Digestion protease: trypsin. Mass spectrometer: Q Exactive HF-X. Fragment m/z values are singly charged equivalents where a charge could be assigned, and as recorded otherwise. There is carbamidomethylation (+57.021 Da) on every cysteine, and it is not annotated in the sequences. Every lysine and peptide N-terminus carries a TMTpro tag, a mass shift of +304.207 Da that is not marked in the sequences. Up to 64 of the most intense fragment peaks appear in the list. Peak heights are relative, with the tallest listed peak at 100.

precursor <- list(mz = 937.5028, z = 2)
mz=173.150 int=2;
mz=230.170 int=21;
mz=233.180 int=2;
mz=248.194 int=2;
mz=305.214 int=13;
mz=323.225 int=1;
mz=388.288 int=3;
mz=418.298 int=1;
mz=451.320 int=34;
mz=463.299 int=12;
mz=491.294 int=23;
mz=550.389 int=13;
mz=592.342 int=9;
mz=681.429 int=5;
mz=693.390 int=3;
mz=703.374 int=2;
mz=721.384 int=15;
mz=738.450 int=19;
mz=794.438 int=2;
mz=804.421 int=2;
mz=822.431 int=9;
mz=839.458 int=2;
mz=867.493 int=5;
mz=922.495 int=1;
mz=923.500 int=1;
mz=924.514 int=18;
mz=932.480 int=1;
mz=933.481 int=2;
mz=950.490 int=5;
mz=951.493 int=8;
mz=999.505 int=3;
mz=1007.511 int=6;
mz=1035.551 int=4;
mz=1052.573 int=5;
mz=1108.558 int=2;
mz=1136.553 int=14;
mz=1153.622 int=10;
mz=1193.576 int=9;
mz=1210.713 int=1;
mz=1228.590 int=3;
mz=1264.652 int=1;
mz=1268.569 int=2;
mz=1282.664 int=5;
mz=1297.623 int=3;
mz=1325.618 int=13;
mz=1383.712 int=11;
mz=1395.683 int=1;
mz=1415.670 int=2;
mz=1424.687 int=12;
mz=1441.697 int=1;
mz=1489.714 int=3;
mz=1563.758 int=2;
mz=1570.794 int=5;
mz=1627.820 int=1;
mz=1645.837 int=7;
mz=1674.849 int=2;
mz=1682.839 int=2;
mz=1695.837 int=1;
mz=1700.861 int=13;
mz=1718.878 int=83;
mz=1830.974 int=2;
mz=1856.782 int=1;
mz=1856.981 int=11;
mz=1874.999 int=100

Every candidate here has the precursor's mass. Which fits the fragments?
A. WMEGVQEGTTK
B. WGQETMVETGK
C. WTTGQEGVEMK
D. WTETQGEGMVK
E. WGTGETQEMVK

Final answer: D, WTETQGEGMVK. Matched b and y ion counts: 3 for A, 4 for B, 8 for C, 18 for D and 6 for E.

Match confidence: very high, 99%
Labelled peaks: 451.320 y1, 550.389 y2, 681.429 y3, 738.450 y4, 867.493 y5, 924.514 y6, 1052.573 y7, 1153.622 y8, 1282.664 y9, 1383.712 y10, 491.294 b1, 592.342 b2, 721.384 b3, 822.431 b4, 950.490 b5, 1007.511 b6, 1136.553 b7, 1193.576 b8, 1035.551 y7-NH3, 1264.652 y9-H2O, 703.374 b3-H2O, 804.421 b4-H2O, 932.480 b5-H2O, 463.299 a1, 693.390 a3, 794.438 a4, 922.495 a5, 1108.558 a7, 305.214 cleaved tag